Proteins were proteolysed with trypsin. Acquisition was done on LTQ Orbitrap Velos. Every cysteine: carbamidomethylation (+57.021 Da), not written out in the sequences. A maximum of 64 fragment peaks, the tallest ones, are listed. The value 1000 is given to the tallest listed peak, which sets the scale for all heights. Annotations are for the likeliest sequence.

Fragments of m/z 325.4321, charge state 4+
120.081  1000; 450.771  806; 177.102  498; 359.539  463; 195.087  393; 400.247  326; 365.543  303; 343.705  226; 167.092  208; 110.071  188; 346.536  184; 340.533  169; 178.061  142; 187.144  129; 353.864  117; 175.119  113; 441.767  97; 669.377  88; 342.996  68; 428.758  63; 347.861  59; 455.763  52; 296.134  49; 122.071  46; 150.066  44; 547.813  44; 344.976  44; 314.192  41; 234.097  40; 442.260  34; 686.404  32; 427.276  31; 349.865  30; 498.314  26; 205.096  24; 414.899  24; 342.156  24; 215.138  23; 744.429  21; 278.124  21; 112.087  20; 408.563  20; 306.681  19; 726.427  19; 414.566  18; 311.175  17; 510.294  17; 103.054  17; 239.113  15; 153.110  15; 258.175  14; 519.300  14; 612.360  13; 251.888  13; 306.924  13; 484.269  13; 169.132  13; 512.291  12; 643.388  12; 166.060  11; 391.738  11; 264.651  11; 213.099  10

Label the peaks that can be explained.
y1+ 175.119
y4++ 258.175
y6+ 686.404
y6++ 343.705
y7++ 400.247
y8++ 450.771
y9++ 519.300
y9+++ 346.536
y10++ 547.813
y10+++ 365.543
y11+++ 414.566
y11++++ 311.175
b2+ 205.096
y2-NH3+ 314.192
y3-NH3+ 427.276
y4-NH3+ 498.314
y5-NH3+ 612.360
y5-NH3++ 306.681
y6-NH3+ 669.377
y7-NH3++ 391.738
y8-H2O++ 441.767
y8-NH3++ 442.260
y9-H2O++ 510.294
a2+ 177.102
int(GH-CO) 167.092
int(TL-CO) 187.144
int(GH) 195.087
int(TL) 215.138
int(HT) 239.113
int(GHT-H2O) 278.124
int(GHT) 296.134
int(FGH) 342.156
imm. H 110.071
imm. R-NH3 112.087
imm. F 120.081
y11+++ M+1 414.899

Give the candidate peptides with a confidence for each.
- GFGHTLGNALRR, 99%